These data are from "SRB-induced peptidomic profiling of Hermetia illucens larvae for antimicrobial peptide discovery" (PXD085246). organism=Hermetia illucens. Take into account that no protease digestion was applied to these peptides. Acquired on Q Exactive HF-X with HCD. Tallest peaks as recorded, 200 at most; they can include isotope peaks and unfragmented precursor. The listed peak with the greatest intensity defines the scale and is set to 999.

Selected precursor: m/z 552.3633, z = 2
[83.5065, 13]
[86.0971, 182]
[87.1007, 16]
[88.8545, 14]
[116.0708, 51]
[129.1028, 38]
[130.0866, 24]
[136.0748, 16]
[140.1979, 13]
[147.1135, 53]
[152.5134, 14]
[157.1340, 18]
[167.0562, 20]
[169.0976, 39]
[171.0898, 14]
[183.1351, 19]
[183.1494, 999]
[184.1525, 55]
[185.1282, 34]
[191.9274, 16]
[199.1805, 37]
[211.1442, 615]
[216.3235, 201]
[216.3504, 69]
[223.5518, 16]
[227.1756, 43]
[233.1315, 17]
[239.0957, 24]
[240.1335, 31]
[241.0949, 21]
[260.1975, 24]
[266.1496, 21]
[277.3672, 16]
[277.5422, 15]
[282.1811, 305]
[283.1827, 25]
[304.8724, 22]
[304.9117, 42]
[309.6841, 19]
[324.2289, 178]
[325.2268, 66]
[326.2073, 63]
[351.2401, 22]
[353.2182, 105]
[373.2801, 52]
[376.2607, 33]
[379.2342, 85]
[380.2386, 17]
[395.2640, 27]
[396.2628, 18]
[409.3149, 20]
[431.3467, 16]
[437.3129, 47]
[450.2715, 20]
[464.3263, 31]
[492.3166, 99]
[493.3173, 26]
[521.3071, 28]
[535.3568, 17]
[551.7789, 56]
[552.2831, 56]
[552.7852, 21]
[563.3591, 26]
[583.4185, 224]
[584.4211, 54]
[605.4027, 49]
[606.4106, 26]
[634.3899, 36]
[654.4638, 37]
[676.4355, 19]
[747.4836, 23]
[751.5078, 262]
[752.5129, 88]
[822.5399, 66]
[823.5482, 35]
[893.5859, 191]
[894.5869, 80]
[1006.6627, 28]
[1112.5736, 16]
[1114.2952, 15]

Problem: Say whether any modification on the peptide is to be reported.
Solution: No modification to report.

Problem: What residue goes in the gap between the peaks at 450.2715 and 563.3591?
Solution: The gap equals 113.0876 and corresponds to leucine or isoleucine (L/I), which has a residue mass of 113.0841.

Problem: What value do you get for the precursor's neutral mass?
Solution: A neutral mass of 1102.712 Da follows from (m/z − 1.00728) × 2.

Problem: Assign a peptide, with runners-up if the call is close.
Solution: PIAPALAIPKL
ID confidence: 0.99
Runners-up: nothing close

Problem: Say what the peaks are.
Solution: Imm-L/I (86.0971); Imm-L/I M+1 (87.1007); internal IA-CO (157.1340); internal AP (169.0976); a2 (183.1494); a2 M+1 (184.1525); internal IA (185.1282); b2 (211.1442); internal APA (240.1335); y2 (260.1975); b3 (282.1811); b3 M+1 (283.1827); a4 (351.2401); internal IAPA (353.2182); b4 (379.2342); b4 M+1 (380.2386); internal LAIP (395.2640); b5 (450.2715); a6 (535.3568); b6 (563.3591); b7 (634.3899); y6 (654.4638); b8 (747.4836); y8 (822.5399); y8 M+1 (823.5482); y9 (893.5859); y9 M+1 (894.5869); y10 (1006.6627)

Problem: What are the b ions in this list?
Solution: b2, b3, b4, b5, b6, b7 and b8.

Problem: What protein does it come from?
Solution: Acetyl-CoA acetyltransferase, mitochondrial (HERILL_LOCUS12135, A0A7R8Z1A3), residues 309 to 319.

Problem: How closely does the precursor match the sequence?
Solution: The mass error is +0.6 ppm, as the calculated m/z is 552.3630.